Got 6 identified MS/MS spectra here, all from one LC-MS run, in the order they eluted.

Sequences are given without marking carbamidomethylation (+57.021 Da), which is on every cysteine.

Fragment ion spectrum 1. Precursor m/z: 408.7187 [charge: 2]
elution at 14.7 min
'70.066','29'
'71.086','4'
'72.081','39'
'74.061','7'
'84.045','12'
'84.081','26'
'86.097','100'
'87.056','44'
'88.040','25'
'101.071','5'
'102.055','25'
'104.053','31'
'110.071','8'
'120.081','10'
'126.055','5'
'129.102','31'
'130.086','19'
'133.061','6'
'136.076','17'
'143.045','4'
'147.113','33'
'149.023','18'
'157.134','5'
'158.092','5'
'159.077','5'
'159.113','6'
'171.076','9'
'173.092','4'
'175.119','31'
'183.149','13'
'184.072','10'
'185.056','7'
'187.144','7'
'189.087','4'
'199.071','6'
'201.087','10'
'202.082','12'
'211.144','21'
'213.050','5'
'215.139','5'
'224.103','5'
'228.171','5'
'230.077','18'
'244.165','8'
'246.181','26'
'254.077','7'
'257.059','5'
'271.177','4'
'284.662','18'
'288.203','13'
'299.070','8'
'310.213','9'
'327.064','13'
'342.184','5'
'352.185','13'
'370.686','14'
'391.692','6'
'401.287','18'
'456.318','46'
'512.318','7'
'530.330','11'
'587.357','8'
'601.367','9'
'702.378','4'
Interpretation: NDMPIVK - secure, 98%
Calculated mass: 815.4211 Da
Explained intensity: 58%
Neutral mass: 815.423 Da
Residues whose order the peaks leave open: N1-D2, P4-I5
Peak identities:
'70.066','29' "immonium P"
'71.086','4' "unassigned"
'72.081','39' "immonium V"
'74.061','7' "unassigned"
'84.045','12' "unassigned"
'84.081','26' "immonium K-NH3"
'86.097','100' "immonium L/I"
'87.056','44' "a1"
'88.040','25' "immonium D"
'101.071','5' "unassigned"
'102.055','25' "unassigned"
'104.053','31' "immonium M"
'110.071','8' "unassigned"
'120.081','10' "unassigned"
'126.055','5' "unassigned"
'129.102','31' "y1-H2O"
'130.086','19' "y1-NH3"
'133.061','6' "unassigned"
'136.076','17' "unassigned"
'143.045','4' "unassigned"
'147.113','33' "y1"
'149.023','18' "unassigned"
'157.134','5' "unassigned"
'158.092','5' "unassigned"
'159.077','5' "unassigned"
'159.113','6' "unassigned"
'171.076','9' "unassigned"
'173.092','4' "unassigned"
'175.119','31' "unassigned"
'183.149','13' "internal-PI-CO"
'184.072','10' "unassigned"
'185.056','7' "unassigned"
'187.144','7' "unassigned"
'189.087','4' "unassigned"
'199.071','6' "unassigned"
'201.087','10' "unassigned"
'202.082','12' "a2"
'211.144','21' "internal-PI"
'213.050','5' "b2-NH3"
'215.139','5' "unassigned"
'224.103','5' "unassigned"
'228.171','5' "y2-H2O"
'230.077','18' "b2"
'244.165','8' "unassigned"
'246.181','26' "y2"
'254.077','7' "unassigned"
'257.059','5' "unassigned"
'271.177','4' "unassigned"
'284.662','18' "unassigned"
'288.203','13' "unassigned"
'299.070','8' "unassigned"
'310.213','9' "internal-PIV"
'327.064','13' "unassigned"
'342.184','5' "internal-MPI"
'352.185','13' "unassigned"
'370.686','14' "unassigned"
'391.692','6' "unassigned"
'401.287','18' "unassigned"
'456.318','46' "y4"
'512.318','7' "unassigned"
'530.330','11' "unassigned"
'587.357','8' "y5"
'601.367','9' "unassigned"
'702.378','4' "unassigned"

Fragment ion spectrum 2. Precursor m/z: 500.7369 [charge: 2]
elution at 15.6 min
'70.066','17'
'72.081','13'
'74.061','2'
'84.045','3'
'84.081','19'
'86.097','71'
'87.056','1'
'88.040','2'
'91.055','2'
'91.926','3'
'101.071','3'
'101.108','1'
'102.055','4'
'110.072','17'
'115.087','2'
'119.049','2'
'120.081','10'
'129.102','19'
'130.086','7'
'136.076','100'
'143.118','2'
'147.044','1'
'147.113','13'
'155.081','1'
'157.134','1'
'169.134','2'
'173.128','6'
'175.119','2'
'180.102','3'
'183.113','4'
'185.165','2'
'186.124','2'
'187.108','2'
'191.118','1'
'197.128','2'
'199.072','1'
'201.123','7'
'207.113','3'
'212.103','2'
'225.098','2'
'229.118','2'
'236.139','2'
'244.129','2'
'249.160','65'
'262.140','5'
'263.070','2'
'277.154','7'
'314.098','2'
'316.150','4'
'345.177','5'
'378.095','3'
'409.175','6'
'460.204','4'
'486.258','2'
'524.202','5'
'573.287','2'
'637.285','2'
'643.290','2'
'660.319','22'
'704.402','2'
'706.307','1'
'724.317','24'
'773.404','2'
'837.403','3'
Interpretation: YISLDM(+15.99)DK - secure, 99%
Calculated mass: 999.4583 Da
Explained intensity: 78%
Neutral mass: 999.459 Da
Residues whose order the peaks leave open: none
Peak identities:
'70.066','17' "unassigned"
'72.081','13' "unassigned"
'74.061','2' "unassigned"
'84.045','3' "unassigned"
'84.081','19' "immonium K-NH3"
'86.097','71' "immonium L/I"
'87.056','1' "unassigned"
'88.040','2' "immonium D"
'91.055','2' "unassigned"
'91.926','3' "unassigned"
'101.071','3' "unassigned"
'101.108','1' "immonium K"
'102.055','4' "unassigned"
'110.072','17' "unassigned"
'115.087','2' "unassigned"
'119.049','2' "unassigned"
'120.081','10' "unassigned"
'129.102','19' "y1-H2O"
'130.086','7' "y1-NH3"
'136.076','100' "immonium Y"
'143.118','2' "unassigned"
'147.044','1' "unassigned"
'147.113','13' "y1"
'155.081','1' "unassigned"
'157.134','1' "unassigned"
'169.134','2' "unassigned"
'173.128','6' "internal-IS-CO"
'175.119','2' "unassigned"
'180.102','3' "unassigned"
'183.113','4' "internal-IS-H2O"
'185.165','2' "unassigned"
'186.124','2' "unassigned"
'187.108','2' "unassigned"
'191.118','1' "unassigned"
'197.128','2' "unassigned"
'199.072','1' "unassigned"
'201.123','7' "internal-IS"
'207.113','3' "unassigned"
'212.103','2' "unassigned"
'225.098','2' "unassigned"
'229.118','2' "internal-LD"
'236.139','2' "unassigned"
'244.129','2' "y2-H2O"
'249.160','65' "a2"
'262.140','5' "y2"
'263.070','2' "internal-DM(+15.99)"
'277.154','7' "b2"
'314.098','2' "unassigned"
'316.150','4' "internal-SLD"
'345.177','5' "y3-CH4SO"
'378.095','3' "internal-DM(+15.99)D"
'409.175','6' "y3"
'460.204','4' "y4-CH4SO"
'486.258','2' "unassigned"
'524.202','5' "y4"
'573.287','2' "y5-CH4SO"
'637.285','2' "y5"
'643.290','2' "unassigned"
'660.319','22' "y6-CH4SO"
'704.402','2' "unassigned"
'706.307','1' "y6-H2O"
'724.317','24' "y6"
'773.404','2' "y7-CH4SO"
'837.403','3' "y7"

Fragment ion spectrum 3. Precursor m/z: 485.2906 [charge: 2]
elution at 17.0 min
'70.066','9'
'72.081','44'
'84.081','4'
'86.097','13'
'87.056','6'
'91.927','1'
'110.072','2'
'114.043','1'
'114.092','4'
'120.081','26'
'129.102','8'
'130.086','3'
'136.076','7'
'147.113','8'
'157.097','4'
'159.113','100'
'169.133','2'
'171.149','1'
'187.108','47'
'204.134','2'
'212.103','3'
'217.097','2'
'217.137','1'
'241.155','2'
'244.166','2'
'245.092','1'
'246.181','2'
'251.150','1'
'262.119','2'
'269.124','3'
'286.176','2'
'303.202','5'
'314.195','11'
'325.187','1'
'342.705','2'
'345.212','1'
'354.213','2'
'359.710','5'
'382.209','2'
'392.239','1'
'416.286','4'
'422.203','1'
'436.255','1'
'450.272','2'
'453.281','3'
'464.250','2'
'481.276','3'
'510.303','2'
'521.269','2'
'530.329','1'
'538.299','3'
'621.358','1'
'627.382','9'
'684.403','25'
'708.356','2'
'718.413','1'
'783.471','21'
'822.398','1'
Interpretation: SVVGPNIGVK - secure, 99%
Calculated mass: 968.5655 Da
Explained intensity: 80%
Neutral mass: 968.567 Da
Residues whose order the peaks leave open: S1-V2
Peak identities:
'70.066','9' "immonium P"
'72.081','44' "immonium V"
'84.081','4' "immonium K-NH3"
'86.097','13' "immonium L/I"
'87.056','6' "immonium N"
'91.927','1' "unassigned"
'110.072','2' "unassigned"
'114.043','1' "unassigned"
'114.092','4' "unassigned"
'120.081','26' "unassigned"
'129.102','8' "y1-H2O"
'130.086','3' "y1-NH3"
'136.076','7' "unassigned"
'147.113','8' "y1"
'157.097','4' "internal-VG"
'159.113','100' "a2"
'169.133','2' "unassigned"
'171.149','1' "unassigned"
'187.108','47' "b2"
'204.134','2' "unassigned"
'212.103','3' "internal-PN"
'217.097','2' "unassigned"
'217.137','1' "unassigned"
'241.155','2' "unassigned"
'244.166','2' "unassigned"
'245.092','1' "unassigned"
'246.181','2' "y2"
'251.150','1' "unassigned"
'262.119','2' "unassigned"
'269.124','3' "internal-GPN"
'286.176','2' "b3"
'303.202','5' "y3"
'314.195','11' "y6++"
'325.187','1' "b4-H2O"
'342.705','2' "y7++"
'345.212','1' "unassigned"
'354.213','2' "unassigned"
'359.710','5' "unassigned"
'382.209','2' "internal-GPNI"
'392.239','1' "y8++"
'416.286','4' "y4"
'422.203','1' "unassigned"
'436.255','1' "unassigned"
'450.272','2' "unassigned"
'453.281','3' "unassigned"
'464.250','2' "unassigned"
'481.276','3' "internal-PNIGV"
'510.303','2' "unassigned"
'521.269','2' "unassigned"
'530.329','1' "y5"
'538.299','3' "unassigned"
'621.358','1' "unassigned"
'627.382','9' "y6"
'684.403','25' "y7"
'708.356','2' "unassigned"
'718.413','1' "unassigned"
'783.471','21' "y8"
'822.398','1' "unassigned"

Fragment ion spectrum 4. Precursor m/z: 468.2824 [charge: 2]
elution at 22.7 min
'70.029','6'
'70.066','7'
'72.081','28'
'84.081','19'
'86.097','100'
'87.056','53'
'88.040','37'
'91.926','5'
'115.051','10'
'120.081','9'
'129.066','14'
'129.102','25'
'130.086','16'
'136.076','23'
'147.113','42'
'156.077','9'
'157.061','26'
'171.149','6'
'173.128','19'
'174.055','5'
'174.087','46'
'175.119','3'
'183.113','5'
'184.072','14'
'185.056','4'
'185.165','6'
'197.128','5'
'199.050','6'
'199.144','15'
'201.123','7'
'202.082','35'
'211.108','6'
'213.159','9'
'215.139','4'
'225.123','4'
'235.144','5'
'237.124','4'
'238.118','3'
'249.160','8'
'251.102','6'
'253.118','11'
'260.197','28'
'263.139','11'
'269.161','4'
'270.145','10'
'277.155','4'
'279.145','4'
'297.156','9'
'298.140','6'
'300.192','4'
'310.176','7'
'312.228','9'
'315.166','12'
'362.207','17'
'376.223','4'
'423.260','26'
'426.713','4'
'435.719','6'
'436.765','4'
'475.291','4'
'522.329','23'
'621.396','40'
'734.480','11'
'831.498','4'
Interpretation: NSIVVYLK - secure, 99%
Calculated mass: 934.5488 Da
Explained intensity: 76%
Neutral mass: 934.550 Da
Residues whose order the peaks leave open: N1-S2
Peak identities:
'70.029','6' "unassigned"
'70.066','7' "unassigned"
'72.081','28' "immonium V"
'84.081','19' "immonium K-NH3"
'86.097','100' "immonium L/I"
'87.056','53' "a1"
'88.040','37' "unassigned"
'91.926','5' "unassigned"
'115.051','10' "unassigned"
'120.081','9' "unassigned"
'129.066','14' "unassigned"
'129.102','25' "y1-H2O"
'130.086','16' "y1-NH3"
'136.076','23' "immonium Y"
'147.113','42' "y1"
'156.077','9' "unassigned"
'157.061','26' "unassigned"
'171.149','6' "internal-VV-CO"
'173.128','19' "internal-SI-CO"
'174.055','5' "unassigned"
'174.087','46' "a2"
'175.119','3' "unassigned"
'183.113','5' "internal-SI-H2O"
'184.072','14' "b2-H2O"
'185.056','4' "b2-NH3"
'185.165','6' "internal-IV-CO"
'197.128','5' "unassigned"
'199.050','6' "unassigned"
'199.144','15' "internal-VV"
'201.123','7' "internal-SI"
'202.082','35' "b2"
'211.108','6' "unassigned"
'213.159','9' "internal-IV"
'215.139','4' "unassigned"
'225.123','4' "unassigned"
'235.144','5' "internal-VY-CO"
'237.124','4' "unassigned"
'238.118','3' "unassigned"
'249.160','8' "internal-YL-CO"
'251.102','6' "unassigned"
'253.118','11' "unassigned"
'260.197','28' "y2"
'263.139','11' "internal-VY"
'269.161','4' "unassigned"
'270.145','10' "unassigned"
'277.155','4' "internal-YL"
'279.145','4' "unassigned"
'297.156','9' "b3-H2O"
'298.140','6' "b3-NH3"
'300.192','4' "internal-SIV"
'310.176','7' "unassigned"
'312.228','9' "internal-IVV"
'315.166','12' "b3"
'362.207','17' "internal-VVY"
'376.223','4' "internal-VYL"
'423.260','26' "y3"
'426.713','4' "unassigned"
'435.719','6' "unassigned"
'436.765','4' "unassigned"
'475.291','4' "internal-IVVY"
'522.329','23' "y4"
'621.396','40' "y5"
'734.480','11' "y6"
'831.498','4' "unassigned"

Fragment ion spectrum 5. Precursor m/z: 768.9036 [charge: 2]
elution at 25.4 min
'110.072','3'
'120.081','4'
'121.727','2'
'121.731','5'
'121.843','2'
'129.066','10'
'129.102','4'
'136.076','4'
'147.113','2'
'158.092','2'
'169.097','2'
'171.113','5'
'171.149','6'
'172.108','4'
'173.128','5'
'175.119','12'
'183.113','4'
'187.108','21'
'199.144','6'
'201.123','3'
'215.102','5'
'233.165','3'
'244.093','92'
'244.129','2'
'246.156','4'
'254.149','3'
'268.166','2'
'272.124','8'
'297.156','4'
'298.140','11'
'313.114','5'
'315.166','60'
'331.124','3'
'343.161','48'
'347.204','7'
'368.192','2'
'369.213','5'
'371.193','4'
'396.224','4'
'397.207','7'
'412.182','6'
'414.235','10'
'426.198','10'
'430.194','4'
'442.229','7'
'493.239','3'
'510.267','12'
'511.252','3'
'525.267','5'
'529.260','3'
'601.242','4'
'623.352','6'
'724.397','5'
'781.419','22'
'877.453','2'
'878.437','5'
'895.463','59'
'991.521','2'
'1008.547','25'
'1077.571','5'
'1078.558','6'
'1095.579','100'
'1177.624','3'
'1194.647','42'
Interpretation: AGDVVSINGTIYTAR - secure, 99%
Calculated mass: 1535.7944 Da
Explained intensity: 85%
Neutral mass: 1535.793 Da
Residues whose order the peaks leave open: A1-G2
Peak identities:
'110.072','3' "unassigned"
'120.081','4' "unassigned"
'121.727','2' "unassigned"
'121.731','5' "unassigned"
'121.843','2' "unassigned"
'129.066','10' "b2"
'129.102','4' "unassigned"
'136.076','4' "immonium Y"
'147.113','2' "unassigned"
'158.092','2' "y1-NH3"
'169.097','2' "internal-VS-H2O"
'171.113','5' "unassigned"
'171.149','6' "internal-VV-CO"
'172.108','4' "unassigned"
'173.128','5' "internal-SI-CO"
'175.119','12' "y1"
'183.113','4' "internal-SI-H2O"
'187.108','21' "internal-VS"
'199.144','6' "internal-VV"
'201.123','3' "internal-SI"
'215.102','5' "internal-DV"
'233.165','3' "unassigned"
'244.093','92' "b3"
'244.129','2' "unassigned"
'246.156','4' "y2"
'254.149','3' "unassigned"
'268.166','2' "unassigned"
'272.124','8' "internal-GDV"
'297.156','4' "unassigned"
'298.140','11' "unassigned"
'313.114','5' "unassigned"
'315.166','60' "a4"
'331.124','3' "unassigned"
'343.161','48' "b4"
'347.204','7' "y3"
'368.192','2' "unassigned"
'369.213','5' "unassigned"
'371.193','4' "internal-GDVV"
'396.224','4' "unassigned"
'397.207','7' "unassigned"
'412.182','6' "unassigned"
'414.235','10' "a5"
'426.198','10' "unassigned"
'430.194','4' "unassigned"
'442.229','7' "b5"
'493.239','3' "y4-NH3"
'510.267','12' "y4"
'511.252','3' "b6-H2O"
'525.267','5' "unassigned"
'529.260','3' "b6"
'601.242','4' "unassigned"
'623.352','6' "y5"
'724.397','5' "y6"
'781.419','22' "y7"
'877.453','2' "y8-H2O"
'878.437','5' "y8-NH3"
'895.463','59' "y8"
'991.521','2' "y9-NH3"
'1008.547','25' "y9"
'1077.571','5' "y10-H2O"
'1078.558','6' "y10-NH3"
'1095.579','100' "y10"
'1177.624','3' "y11-NH3"
'1194.647','42' "y11"

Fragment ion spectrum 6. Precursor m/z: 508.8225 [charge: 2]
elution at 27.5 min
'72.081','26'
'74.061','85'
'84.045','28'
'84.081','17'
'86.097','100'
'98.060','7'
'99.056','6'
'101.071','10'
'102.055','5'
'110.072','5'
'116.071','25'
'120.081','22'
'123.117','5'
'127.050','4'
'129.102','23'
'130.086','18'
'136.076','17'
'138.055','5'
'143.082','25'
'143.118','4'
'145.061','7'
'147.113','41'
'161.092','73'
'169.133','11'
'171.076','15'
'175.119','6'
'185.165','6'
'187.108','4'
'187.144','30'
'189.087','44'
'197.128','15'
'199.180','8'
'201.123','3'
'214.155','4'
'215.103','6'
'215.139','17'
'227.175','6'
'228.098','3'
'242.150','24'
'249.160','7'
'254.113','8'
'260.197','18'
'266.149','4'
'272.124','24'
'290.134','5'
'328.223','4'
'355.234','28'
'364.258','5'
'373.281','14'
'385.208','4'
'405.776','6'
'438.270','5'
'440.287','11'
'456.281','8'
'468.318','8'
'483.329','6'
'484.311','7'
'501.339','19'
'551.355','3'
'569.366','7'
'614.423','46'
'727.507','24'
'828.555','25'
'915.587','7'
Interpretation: TSTLIQIIK - secure, 99%
Calculated mass: 1015.6277 Da
Explained intensity: 77%
Neutral mass: 1015.630 Da
Residues whose order the peaks leave open: none
Peak identities:
'72.081','26' "unassigned"
'74.061','85' "a1"
'84.045','28' "immonium Q-NH3"
'84.081','17' "immonium K-NH3"
'86.097','100' "immonium L/I"
'98.060','7' "unassigned"
'99.056','6' "unassigned"
'101.071','10' "immonium Q"
'102.055','5' "unassigned"
'110.072','5' "unassigned"
'116.071','25' "unassigned"
'120.081','22' "unassigned"
'123.117','5' "unassigned"
'127.050','4' "unassigned"
'129.102','23' "y1-H2O"
'130.086','18' "y1-NH3"
'136.076','17' "unassigned"
'138.055','5' "unassigned"
'143.082','25' "unassigned"
'143.118','4' "unassigned"
'145.061','7' "unassigned"
'147.113','41' "y1"
'161.092','73' "a2"
'169.133','11' "unassigned"
'171.076','15' "b2-H2O"
'175.119','6' "unassigned"
'185.165','6' "unassigned"
'187.108','4' "unassigned"
'187.144','30' "internal-TL-CO"
'189.087','44' "b2"
'197.128','15' "internal-TL-H2O"
'199.180','8' "internal-LI-CO"
'201.123','3' "unassigned"
'214.155','4' "internal-IQ-CO"
'215.103','6' "unassigned"
'215.139','17' "internal-TL"
'227.175','6' "internal-LI"
'228.098','3' "unassigned"
'242.150','24' "internal-IQ"
'249.160','7' "unassigned"
'254.113','8' "unassigned"
'260.197','18' "y2"
'266.149','4' "unassigned"
'272.124','24' "b3-H2O"
'290.134','5' "b3"
'328.223','4' "internal-TLI"
'355.234','28' "internal-LIQ"
'364.258','5' "y6++"
'373.281','14' "y3"
'385.208','4' "b4-H2O"
'405.776','6' "y7-H2O++"
'438.270','5' "unassigned"
'440.287','11' "unassigned"
'456.281','8' "internal-TLIQ"
'468.318','8' "internal-LIQI"
'483.329','6' "y4-H2O"
'484.311','7' "y4-NH3"
'501.339','19' "y4"
'551.355','3' "unassigned"
'569.366','7' "unassigned"
'614.423','46' "y5"
'727.507','24' "y6"
'828.555','25' "y7"
'915.587','7' "y8"

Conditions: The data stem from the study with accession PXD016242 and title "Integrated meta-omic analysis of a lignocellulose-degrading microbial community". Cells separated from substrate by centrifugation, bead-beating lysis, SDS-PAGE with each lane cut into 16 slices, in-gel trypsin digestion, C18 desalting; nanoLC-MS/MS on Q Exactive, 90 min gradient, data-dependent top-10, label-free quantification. Conditions of this sample: organism: SEM1b microbial consortium (Ruminiclostridium thermocellum, Coprothermobacter proteolyticus, Methanothermobacter thermautotrophicus and others); material: cells from culture; medium: spruce cellulose medium; time: 13 h. The protease here was trypsin. Instrument: Q Exactive, HCD.